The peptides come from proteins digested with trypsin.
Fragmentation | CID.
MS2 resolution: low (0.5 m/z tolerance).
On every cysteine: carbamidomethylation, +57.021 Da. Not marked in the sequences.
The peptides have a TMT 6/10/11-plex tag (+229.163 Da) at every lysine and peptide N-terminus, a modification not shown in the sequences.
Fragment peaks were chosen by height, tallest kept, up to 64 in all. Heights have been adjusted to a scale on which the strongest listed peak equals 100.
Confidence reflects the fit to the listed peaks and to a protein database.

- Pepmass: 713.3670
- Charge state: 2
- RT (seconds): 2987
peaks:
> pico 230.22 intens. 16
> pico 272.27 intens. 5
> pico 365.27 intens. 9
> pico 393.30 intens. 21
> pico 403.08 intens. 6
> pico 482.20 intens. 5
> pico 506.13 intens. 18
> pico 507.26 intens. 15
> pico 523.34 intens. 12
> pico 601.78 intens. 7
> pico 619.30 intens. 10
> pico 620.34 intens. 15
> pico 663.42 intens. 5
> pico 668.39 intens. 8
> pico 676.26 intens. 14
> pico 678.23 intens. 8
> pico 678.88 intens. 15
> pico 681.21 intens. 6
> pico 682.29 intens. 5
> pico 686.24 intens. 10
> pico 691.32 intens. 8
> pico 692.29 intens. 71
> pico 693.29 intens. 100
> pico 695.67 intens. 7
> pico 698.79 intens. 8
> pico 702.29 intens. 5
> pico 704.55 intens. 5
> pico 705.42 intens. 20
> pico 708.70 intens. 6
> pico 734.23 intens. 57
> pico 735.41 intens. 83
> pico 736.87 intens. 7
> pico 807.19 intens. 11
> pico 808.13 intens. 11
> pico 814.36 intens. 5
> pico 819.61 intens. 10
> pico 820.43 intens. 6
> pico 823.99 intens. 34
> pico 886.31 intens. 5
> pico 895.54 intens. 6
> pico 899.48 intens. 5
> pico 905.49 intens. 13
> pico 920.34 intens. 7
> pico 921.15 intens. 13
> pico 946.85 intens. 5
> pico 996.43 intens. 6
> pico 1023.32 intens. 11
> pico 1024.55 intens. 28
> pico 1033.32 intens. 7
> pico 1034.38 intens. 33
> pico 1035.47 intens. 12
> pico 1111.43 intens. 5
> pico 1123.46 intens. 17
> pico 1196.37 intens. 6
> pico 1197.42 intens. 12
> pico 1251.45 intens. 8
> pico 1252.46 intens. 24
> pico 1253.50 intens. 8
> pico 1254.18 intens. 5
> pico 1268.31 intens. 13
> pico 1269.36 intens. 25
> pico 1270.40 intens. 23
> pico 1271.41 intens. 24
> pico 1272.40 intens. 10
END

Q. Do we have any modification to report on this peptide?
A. The answer is no.

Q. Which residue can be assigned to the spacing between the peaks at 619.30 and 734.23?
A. The difference is 114.93, which corresponds to aspartate (D), residue mass 115.03.

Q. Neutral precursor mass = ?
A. Evaluating 2 × (m/z − 1.00728) gives 1424.719 Da.

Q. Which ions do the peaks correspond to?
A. 403.08 = y3+; 692.29 = y5+; 807.19 = y6+; 920.34 = y7+; 1033.32 = y8+; 393.30 = b1+; 506.13 = b2+; 619.30 = b3+; 734.23 = b4+; 1023.32 = b6+; 1251.45 = b8+; 365.27 = a1+

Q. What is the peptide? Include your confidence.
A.
1. YLIDCEVER (prob. 0.99)

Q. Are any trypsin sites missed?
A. None were missed.